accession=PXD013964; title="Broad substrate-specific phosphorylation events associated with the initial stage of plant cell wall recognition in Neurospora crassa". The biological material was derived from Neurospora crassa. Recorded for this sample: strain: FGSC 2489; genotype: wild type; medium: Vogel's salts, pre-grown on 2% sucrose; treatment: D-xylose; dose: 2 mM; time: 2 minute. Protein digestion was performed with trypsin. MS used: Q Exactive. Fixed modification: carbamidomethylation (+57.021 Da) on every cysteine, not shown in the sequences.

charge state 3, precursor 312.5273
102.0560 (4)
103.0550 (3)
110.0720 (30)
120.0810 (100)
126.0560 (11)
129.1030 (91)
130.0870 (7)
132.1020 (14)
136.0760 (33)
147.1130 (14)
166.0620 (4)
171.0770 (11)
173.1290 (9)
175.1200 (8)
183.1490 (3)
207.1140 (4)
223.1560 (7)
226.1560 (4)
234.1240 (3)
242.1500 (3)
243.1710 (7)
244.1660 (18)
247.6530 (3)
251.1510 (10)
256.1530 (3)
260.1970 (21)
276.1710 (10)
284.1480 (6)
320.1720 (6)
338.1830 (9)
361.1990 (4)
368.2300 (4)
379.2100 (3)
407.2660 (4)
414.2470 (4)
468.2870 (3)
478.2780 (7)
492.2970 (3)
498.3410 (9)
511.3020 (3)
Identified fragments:
147.1130,y(1) +K
244.1660,y(2) +P
368.2300,y(6) 2+
338.1830,b(3) +SIH
129.1030,y(1)-H2O
130.0870,y(1)-NH3
226.1560,y(2)-H2O
468.2870,y(4)-NH3
320.1720,b(3)-H2O
173.1290,a(2)
379.2100,internal-HIQ
110.0720,immonium H
Candidate sequences: {"SIHIQLPK": "near certain"}
Modified residues: none
Calculated monoisotopic mass: 934.5600 Da
Mass error: +0.1 ppm
Explained intensity: 40%
Bonds covered: 4 of 7
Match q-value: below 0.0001
Protein match: U3 small nucleolar RNA-associated protein 22 (NCU09437, Q7S1X8)
Precursor neutral mass: 934.560 Da